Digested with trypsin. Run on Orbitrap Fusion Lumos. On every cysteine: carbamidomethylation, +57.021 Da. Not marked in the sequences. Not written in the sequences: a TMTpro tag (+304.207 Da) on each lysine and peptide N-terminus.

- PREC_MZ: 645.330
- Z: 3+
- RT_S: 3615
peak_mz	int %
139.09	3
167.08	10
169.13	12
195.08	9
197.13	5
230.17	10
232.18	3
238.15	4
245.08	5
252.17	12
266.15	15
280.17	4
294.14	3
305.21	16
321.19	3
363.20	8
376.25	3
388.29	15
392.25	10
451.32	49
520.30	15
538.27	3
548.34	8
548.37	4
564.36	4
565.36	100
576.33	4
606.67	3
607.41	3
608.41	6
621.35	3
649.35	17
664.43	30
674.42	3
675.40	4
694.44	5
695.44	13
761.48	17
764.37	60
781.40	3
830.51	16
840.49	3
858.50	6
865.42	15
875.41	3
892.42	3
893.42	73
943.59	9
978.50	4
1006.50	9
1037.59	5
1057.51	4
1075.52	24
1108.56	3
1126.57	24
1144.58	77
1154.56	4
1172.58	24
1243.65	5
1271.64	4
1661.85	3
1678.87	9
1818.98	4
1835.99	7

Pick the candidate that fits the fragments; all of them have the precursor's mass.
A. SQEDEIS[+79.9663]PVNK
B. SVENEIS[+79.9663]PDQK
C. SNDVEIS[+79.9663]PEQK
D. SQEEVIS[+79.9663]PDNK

The answer is SQEDEIS[+79.9663]PVNK, option A.

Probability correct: 99%
Fragment annotation:
565.36  y2
893.42  b5
764.37  b4
451.32  y1
664.43  y3
1075.52  b7-H3PO4
1172.58  b8-H3PO4
761.48  y4
649.35  b3
830.51  y5-H3PO4
305.21  tag ion
520.30  b2
865.42  a5
169.13  int PV-CO
392.25  b1
1006.50  b6
943.59  y6-H3PO4
548.34  y2-NH3
197.13  int PV
245.08  int ED
1271.64  b9-H3PO4
978.50  a6
621.35  a3
875.41  b5-H2O